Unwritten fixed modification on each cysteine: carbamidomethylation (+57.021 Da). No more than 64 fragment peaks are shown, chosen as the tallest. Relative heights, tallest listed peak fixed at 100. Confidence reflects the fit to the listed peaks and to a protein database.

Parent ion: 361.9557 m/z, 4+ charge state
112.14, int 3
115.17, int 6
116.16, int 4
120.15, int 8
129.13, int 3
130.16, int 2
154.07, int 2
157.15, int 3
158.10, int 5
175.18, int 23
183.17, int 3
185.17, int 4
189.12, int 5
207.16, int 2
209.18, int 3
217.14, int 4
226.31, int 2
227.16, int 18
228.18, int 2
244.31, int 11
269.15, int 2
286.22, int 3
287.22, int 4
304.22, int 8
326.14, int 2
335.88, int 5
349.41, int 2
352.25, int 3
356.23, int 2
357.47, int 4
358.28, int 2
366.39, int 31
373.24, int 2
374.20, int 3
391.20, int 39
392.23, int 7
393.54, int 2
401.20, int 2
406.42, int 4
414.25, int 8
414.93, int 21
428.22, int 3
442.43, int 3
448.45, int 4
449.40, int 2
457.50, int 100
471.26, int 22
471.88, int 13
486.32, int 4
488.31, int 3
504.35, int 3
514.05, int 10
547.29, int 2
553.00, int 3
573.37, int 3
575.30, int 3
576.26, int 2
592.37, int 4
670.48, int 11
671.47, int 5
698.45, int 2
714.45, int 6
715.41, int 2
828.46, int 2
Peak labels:
- 391.20: y3
- 366.39: b6^2
- 175.18: y1
- 471.26: b8^2
- 414.93: b7^2
- 227.16: b2-NH3
- 670.48: y11-H2O^2
- 244.31: b2
- 304.22: y2
- 120.15: imm. F
- 392.23: y3 isotope
- 158.10: y1-NH3
- 287.22: y2-NH3
- 486.32: y4-H2O
- 504.35: y4
- 575.30: b5
- 374.20: y3-NH3
- 286.22: y2-H2O
- 157.15: y1-H2O
- 553.00: y9^2
- 428.22: b4
- 373.24: y3-H2O
- 828.46: b7
Candidates: {"SRPSFRPLLSER": "99%"}
Modified residues: none | Monoisotopic mass: 1443.7946 Da | Cleavages seen: 10 of 11 | Neutral mass: 1443.794 Da | Order taken from the database: S1-R2

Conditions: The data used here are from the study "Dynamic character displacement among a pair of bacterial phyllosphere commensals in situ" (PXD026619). Species in the dataset: Rhizobium sp. Leaf68 and Sphingomonas sp. Leaf257. enzyme=trypsin. Mass spectrometer Orbitrap Fusion, fragmentation HCD. The fragment scans are low resolution (about ±0.5 m/z).